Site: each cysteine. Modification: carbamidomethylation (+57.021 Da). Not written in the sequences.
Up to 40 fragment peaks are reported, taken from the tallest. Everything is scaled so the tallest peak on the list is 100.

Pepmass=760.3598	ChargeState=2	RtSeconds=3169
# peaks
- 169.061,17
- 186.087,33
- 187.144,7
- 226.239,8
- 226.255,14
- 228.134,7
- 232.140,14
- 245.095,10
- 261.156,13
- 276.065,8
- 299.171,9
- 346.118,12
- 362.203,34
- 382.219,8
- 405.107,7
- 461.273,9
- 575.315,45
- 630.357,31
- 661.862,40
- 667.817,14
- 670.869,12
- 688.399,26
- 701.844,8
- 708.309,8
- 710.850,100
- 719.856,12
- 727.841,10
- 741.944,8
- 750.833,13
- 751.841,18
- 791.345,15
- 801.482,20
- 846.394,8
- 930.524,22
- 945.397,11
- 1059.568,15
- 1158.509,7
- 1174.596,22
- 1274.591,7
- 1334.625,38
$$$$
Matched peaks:
mz,ion
261.156,y2
362.203,y3
461.273,y4
575.315,y5
688.399,y6
801.482,y7
930.524,y8
1059.568,y9
1174.596,y10
1334.625,y11
667.817,y11(2+)
186.087,b2
346.118,b3
945.397,b8
1158.509,b10
169.061,b2-NH3
751.841,prec-NH3(2+)
228.134,int IN
276.065,int CD
405.107,int CDE
Interpretation: GQCDEELINVTNK (99%)
Monoisotopic mass: 1518.6984 Da | Bonds covered: 10 of 12 | Residues whose order the peaks leave open: G1-Q2, N12-K13

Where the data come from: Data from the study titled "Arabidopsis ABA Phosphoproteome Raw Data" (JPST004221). Sample: Arabidopsis thaliana. Digestion protease: trypsin. The instrument in this experiment was Q Exactive; ions were fragmented by HCD.